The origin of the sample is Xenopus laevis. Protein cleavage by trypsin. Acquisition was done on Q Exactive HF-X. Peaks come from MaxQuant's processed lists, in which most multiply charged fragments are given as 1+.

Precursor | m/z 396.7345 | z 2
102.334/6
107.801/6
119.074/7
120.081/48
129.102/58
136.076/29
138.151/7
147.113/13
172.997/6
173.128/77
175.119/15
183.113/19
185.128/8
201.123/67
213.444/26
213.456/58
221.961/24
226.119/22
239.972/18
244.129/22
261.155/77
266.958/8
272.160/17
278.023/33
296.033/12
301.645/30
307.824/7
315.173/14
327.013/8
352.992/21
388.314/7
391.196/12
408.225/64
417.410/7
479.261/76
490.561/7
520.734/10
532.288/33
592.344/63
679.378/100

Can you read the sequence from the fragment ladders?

In neutral form, the 2+ precursor at m/z 396.7345 has a mass of 791.454 Da.

y series, C-terminal end first, starting from the mass of water plus a proton (19.018):
y1 147.113: +128.095 = K
y2 261.155: +114.042 = N
y3 408.225: +147.070 = F
y4 479.261: +71.036 = A
y5 592.344: +113.083 = L/I
y6 679.378: +87.034 = S
From the last y ion to the intact peptide (MH+): 113.08 = L/I

The matched peptide reads LSLAFNK and has a calculated mass of 791.454 Da. The steps do not tell L from I, so the letters chosen there are not shown by the ladders.

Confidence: 0.99
What each peak is: {"120.081": "imm(F)", "129.102": "y1-H2O", "147.113": "y1", "173.128": "a2", "183.113": "b2-H2O", "185.128": "internal LA", "201.123": "b2", "244.129": "y2-NH3", "261.155": "y2", "272.160": "internal SLA", "391.196": "y3-NH3", "408.225": "y3", "479.261": "y4", "592.344": "y5", "679.378": "y6"}